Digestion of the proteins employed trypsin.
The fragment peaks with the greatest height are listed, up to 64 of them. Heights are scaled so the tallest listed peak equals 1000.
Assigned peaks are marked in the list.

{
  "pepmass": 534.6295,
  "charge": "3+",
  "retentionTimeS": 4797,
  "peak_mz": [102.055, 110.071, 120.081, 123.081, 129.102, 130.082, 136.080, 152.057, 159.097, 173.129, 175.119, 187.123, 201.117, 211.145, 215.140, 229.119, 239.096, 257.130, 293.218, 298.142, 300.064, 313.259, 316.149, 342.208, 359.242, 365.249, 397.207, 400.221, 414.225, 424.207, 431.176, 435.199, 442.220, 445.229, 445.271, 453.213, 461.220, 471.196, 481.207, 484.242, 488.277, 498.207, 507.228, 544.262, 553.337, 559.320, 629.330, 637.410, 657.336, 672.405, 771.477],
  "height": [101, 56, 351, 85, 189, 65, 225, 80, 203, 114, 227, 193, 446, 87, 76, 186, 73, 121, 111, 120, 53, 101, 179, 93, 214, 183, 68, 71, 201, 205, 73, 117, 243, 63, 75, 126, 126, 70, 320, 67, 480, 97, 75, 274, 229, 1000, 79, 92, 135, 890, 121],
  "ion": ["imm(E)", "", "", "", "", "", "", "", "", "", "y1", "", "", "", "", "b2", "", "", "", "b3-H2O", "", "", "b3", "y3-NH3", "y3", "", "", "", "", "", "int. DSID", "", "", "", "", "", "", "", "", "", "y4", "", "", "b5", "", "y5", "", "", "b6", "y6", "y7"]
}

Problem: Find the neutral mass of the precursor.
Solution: M = (m/z − 1.00728) × 3 = 1600.867 Da.

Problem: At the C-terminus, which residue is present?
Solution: That is arginine (R).

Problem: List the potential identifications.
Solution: LDSIDISSVLAEAIR 0.99